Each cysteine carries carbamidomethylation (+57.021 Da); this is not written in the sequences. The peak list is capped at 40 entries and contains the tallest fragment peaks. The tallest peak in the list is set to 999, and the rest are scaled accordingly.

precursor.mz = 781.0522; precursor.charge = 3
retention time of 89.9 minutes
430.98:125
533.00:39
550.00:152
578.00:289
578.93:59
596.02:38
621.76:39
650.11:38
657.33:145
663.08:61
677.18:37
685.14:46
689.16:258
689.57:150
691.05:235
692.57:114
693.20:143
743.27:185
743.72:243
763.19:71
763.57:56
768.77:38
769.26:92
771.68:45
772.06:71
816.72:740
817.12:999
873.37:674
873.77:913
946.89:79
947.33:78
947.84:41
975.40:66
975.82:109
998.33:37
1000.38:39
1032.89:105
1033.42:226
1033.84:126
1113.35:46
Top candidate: EFDGFIFTAAEYNHAPTAVLK (very strong)
Formula: C110H157N25O32
Intensity explained: 44%
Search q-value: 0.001
Ion assignments: y15²⁺ 817.12; y16²⁺ 873.77; y19³⁺ 689.16; y14²⁺ 743.72; y19²⁺ 1033.42; y12²⁺ 657.33; y13²⁺ 693.20; y18²⁺ 975.82; y11²⁺ 621.76

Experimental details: Source organism: Rhizobium cf. leguminosarum. Recorded for this sample: material: whole cell lysate; treatment: sulfoquinovose. Proteolytic enzyme: trypsin. Instrument and fragmentation method: LTQ Orbitrap Elite, CID. Fragment masses are of low resolution, good to about 0.5 m/z.